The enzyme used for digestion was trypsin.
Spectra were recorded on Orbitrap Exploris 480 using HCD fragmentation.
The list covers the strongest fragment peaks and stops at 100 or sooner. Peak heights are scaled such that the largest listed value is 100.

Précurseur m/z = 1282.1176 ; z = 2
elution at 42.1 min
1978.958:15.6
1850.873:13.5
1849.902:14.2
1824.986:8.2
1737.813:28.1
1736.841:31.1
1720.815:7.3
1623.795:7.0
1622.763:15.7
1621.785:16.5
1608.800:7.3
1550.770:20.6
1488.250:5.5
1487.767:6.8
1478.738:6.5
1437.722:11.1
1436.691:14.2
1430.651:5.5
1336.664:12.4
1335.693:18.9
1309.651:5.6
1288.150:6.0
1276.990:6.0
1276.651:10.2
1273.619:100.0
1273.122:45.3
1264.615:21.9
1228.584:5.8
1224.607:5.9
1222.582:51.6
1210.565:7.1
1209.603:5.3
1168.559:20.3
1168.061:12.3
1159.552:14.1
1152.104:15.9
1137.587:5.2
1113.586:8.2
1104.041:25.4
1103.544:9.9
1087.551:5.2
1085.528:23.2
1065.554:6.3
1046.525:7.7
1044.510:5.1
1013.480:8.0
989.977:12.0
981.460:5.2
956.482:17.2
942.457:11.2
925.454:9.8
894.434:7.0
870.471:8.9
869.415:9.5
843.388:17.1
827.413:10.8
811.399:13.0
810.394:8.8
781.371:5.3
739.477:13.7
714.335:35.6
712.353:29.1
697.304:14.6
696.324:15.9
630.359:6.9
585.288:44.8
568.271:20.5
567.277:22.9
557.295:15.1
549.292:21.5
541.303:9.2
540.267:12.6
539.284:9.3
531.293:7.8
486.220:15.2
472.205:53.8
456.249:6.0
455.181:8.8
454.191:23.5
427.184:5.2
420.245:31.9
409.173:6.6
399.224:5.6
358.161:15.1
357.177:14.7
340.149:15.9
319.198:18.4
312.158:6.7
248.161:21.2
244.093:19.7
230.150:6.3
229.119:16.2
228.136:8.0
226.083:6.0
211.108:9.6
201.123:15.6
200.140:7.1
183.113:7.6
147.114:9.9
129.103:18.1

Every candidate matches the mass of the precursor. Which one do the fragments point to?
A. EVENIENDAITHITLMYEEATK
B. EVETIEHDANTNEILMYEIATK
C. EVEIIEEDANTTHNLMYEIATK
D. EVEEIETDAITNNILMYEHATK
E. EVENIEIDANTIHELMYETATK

Answer: E, EVENIEIDANTIHELMYETATK.

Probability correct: 99%
Ion assignments:
- 129.103: y1-18
- 147.114: y1
- 200.140: internal-NI-28
- 201.123: a2
- 211.108: b2-18
- 226.083: internal-EN-18
- 228.136: internal-NI
- 229.119: b2
- 230.150: y2-18
- 244.093: internal-EN
- 248.161: y2
- 319.198: y3
- 340.149: b3-18
- 357.177: internal-ENI
- 358.161: b3
- 420.245: y4
- 454.191: b4-18
- 455.181: b4-17
- 456.249: internal-VENI
- 472.205: b4
- 486.220: internal-ENIE
- 549.292: y5
- 557.295: a5
- 567.277: b5-18
- 568.271: b5-17
- 585.288: b5
- 696.324: b6-18
- 697.304: b6-17
- 712.353: y6
- 714.335: b6
- 810.394: b7-17
- 811.399: y14^2
- 827.413: b7
- 843.388: y7
- 925.454: y16^2
- 942.457: b8
- 956.482: y8
- 981.460: y17-17^2
- 989.977: y17^2
- 1013.480: b9
- 1046.525: y18^2
- 1085.528: y9
- 1103.544: y19^2
- 1104.041: y19^2 13C
- 1159.552: y20-17^2
- 1168.061: y20^2
- 1168.559: y20^2 13C
- 1210.565: b11-18
- 1222.582: y10
- 1228.584: b11
- 1273.122: prec-18^2
- 1273.619: prec-17^2
- 1436.691: y12
- 1478.738: b13
- 1550.770: y13
- 1621.785: y14
- 1720.815: b15
- 1736.841: y15
- 1849.902: y16
- 1978.958: y17